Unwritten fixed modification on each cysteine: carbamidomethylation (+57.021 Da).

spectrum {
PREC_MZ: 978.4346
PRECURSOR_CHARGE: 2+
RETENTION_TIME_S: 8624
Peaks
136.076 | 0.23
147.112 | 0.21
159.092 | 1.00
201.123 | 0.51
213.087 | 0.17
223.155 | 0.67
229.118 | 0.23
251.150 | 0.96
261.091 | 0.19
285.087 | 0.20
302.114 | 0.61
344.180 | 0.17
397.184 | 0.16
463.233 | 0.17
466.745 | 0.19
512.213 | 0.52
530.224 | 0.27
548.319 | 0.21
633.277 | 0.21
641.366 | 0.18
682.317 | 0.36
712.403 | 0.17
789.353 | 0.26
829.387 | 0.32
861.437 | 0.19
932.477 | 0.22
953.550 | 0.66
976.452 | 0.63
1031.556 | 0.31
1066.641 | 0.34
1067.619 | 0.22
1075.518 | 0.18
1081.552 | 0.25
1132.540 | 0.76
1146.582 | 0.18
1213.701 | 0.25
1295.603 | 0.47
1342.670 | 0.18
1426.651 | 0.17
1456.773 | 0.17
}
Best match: EVWDMYGVFFSNHPDL [0.99]
Modified residues: none
Bond coverage: 9 of 15
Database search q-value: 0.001
Protein's organism: Nematostella vectensis
Observed mass: 1954.855 Da
Order not shown by the fragments: E1-V2, W3-D4, S11-H13, P14-L16
Peak annotations: y3 344.180; y6 682.317; y7 829.387; y8 976.452; y9 1075.518; y10 1132.540; y11 1295.603; y12 1426.651; b2 229.118; b4 530.224; y4-H2O 463.233; b3-H2O 397.184; b4-H2O 512.213; a2 201.123; int(PD) 213.087; int(WD) 302.114; imm Y 136.076; imm W 159.092

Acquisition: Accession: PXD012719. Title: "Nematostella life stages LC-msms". Organism(s): Nematostella vectensis. Peptides were generated by digestion with trypsin. Acquisition details: instrument Q Exactive, fragmentation HCD.